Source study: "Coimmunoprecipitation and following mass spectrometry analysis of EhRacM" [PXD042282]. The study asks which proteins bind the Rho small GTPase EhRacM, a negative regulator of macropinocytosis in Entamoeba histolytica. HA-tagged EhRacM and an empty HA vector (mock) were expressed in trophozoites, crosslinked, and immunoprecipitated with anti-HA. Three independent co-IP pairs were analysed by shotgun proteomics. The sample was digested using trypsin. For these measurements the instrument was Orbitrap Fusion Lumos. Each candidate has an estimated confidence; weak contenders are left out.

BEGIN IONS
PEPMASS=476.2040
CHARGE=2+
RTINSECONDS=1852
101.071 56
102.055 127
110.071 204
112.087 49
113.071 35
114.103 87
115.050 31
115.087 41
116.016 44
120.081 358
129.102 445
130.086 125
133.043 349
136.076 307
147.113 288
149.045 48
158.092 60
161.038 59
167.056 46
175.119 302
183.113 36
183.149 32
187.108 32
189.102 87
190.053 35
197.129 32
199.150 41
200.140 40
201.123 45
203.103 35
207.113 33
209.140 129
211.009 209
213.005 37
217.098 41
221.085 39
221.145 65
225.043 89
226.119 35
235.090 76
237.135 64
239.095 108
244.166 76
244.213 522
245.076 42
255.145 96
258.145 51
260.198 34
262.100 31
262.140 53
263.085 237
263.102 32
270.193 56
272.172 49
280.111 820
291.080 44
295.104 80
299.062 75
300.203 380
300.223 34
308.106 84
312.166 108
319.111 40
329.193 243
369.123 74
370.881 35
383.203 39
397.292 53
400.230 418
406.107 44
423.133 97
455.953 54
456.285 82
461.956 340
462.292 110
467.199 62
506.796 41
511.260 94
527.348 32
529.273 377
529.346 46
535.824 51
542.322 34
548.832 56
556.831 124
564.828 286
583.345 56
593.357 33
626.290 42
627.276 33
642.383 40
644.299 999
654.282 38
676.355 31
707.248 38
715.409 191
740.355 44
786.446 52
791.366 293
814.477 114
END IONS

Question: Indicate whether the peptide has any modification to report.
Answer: Yes, it bears carbamidomethylation on C1.

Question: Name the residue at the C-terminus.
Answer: Arginine [R].

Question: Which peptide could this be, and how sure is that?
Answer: C(+57.02)FDEAGPR
Chance of being right: 99%
Competing matches: nothing close

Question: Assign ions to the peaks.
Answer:
102.055,imm E
112.087,imm R-NH3
120.081,imm F
133.043,a1
158.092,y1-NH3
175.119,y1
226.119,int. AGP
245.076,int. DE
255.145,y2-NH3
263.102,int. FD
272.172,y2
280.111,a2
308.106,b2
312.166,y3-NH3
329.193,y3
383.203,y4-NH3
400.230,y4
423.133,b3
467.199,parent-H2O++
511.260,y5-H2O
529.273,y5
626.290,y6-H2O
627.276,y6-NH3
644.299,y6
791.366,y7

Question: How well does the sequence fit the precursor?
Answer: The deviation from the calculated m/z of 476.2031 is +1.9 ppm.

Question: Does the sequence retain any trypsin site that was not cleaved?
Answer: Zero.

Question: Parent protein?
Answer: Glycogen debranching enzyme, putative (EHI_098360, C4LXB9), residues 393 to 400.